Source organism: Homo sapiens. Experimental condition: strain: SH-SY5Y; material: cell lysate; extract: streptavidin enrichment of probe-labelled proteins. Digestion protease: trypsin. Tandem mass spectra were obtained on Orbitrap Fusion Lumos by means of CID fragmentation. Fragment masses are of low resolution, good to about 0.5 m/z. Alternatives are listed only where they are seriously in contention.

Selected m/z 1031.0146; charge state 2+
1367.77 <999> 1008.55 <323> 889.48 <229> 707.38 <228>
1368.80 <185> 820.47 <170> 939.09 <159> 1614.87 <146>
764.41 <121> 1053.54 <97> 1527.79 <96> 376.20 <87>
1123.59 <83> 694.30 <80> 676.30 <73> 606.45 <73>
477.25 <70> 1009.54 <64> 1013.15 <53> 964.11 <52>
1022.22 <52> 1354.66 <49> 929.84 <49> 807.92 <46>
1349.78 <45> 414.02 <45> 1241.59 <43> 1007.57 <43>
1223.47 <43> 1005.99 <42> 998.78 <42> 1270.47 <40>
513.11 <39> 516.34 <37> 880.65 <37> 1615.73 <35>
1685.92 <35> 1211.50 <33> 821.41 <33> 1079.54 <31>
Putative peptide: IAVYSC[Carbamidomethyl]PFDGMITETK[TMT6plex], 0.99
Calculated monoisotopic mass: 2060.0161 Da; Precursor mass error: -0.7 ppm; Explained intensity: 88%; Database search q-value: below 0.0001; Protein: T-complex protein 1 subunit theta (CCT8, P50990); Position in protein: 239-254; Taxon: Homo sapiens
Fragment assignments: y1 376.20 | y2 477.25 | y3 606.45 | y4 707.38 | y5 820.47 | y7 1008.55 | y8 1123.59 | y10 1367.77 | y11 1527.79 | y11^2 764.41 | y12 1614.87 | y12^2 807.92 | y13^2 889.48 | y14^2 939.09 | b6 694.30 | b9 1053.54 | b11 1241.59 | b12 1354.66 | b15 1685.92 | y10-H2O 1349.78 | b5-H2O 516.34 | b6-H2O 676.30 | b11-H2O 1223.47 | p-H2O^2 1022.22 | y5 isotope 821.41 | y7 isotope 1009.54 | y10 isotope 1368.80 | y12 isotope 1615.73